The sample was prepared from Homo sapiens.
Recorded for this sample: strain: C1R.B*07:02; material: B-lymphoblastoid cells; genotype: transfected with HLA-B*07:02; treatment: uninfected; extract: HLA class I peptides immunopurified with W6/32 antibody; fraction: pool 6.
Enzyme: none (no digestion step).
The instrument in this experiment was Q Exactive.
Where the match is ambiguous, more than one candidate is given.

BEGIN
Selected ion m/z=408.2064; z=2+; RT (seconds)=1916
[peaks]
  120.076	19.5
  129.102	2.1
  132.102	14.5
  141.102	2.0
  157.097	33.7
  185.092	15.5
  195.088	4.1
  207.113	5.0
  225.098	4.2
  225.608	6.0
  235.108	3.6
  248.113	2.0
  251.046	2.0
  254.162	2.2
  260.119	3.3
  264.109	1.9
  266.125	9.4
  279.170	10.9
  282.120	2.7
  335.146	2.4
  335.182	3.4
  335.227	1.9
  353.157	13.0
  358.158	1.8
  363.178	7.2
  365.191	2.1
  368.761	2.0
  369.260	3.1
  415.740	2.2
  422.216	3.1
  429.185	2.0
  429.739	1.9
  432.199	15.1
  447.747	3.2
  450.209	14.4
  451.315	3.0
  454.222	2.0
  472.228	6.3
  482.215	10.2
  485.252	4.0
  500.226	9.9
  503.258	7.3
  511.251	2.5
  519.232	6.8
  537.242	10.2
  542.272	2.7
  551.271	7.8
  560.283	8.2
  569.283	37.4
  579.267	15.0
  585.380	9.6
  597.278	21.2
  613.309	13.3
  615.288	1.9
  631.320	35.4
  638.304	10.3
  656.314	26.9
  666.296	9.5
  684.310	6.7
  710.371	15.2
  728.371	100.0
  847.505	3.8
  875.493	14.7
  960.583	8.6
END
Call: SPAGHSFL
Chance of being right: 99%
Not ruled out: none
Mods: none | Molecular formula: C37H54N10O11 | Calculated monoisotopic mass: 814.3974 Da | Bond coverage: 7 of 7 | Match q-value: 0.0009 | Neutral mass: 814.398 Da
Assignments: y1+ = 132.102; a2+ = 157.097; b2+ = 185.092; GH internal = 195.088; SF-CO internal = 207.113; HS internal = 225.098; b5++ = 225.608; SF internal = 235.108; b6-H2O++ = 260.119; GHS-H2O internal = 264.109; AGH internal = 266.125; y2+ = 279.170; GHS internal = 282.120; AGHS internal = 353.157; PAGH internal = 363.178; a5+ = 422.216; GHSF internal = 429.185; b5-H2O+ = 432.199; b5+ = 450.209; y4-H2O+ = 485.252; y4+ = 503.258; b6-H2O+ = 519.232; b6+ = 537.242; y5-H2O+ = 542.272; y5+ = 560.283; PAGHSF internal = 597.278; y6-H2O+ = 613.309; y6+ = 631.320; a7+ = 656.314; b7-H2O+ = 666.296; b7+ = 684.310; y7+ = 728.371